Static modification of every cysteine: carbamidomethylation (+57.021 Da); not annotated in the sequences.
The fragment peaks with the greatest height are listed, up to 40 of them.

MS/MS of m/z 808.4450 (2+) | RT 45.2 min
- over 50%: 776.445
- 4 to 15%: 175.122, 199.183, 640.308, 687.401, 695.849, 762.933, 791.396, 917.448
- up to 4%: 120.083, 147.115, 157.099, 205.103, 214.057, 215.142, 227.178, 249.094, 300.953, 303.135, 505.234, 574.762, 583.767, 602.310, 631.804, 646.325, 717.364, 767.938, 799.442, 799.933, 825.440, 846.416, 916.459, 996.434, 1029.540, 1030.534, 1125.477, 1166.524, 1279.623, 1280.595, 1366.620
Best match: M[Oxidation]VNQIIVDELNRR
Est. probability: 0.60
Observed mass: 1614.875 Da
Explained peaks: 175.122 (y1) | 687.401 (y5) | 799.442 (precursor-H2O++) | 799.933 (precursor-NH3++)

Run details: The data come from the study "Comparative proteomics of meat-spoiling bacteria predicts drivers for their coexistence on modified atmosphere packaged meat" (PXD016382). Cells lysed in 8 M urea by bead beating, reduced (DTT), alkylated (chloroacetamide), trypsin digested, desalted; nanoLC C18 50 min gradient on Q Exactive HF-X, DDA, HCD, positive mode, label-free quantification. Recorded for this sample: material: bacterial cells; medium: meat simulation medium; time: exponential growth phase. Digestion of the proteins employed trypsin. These are HCD spectra acquired on Q Exactive HF-X.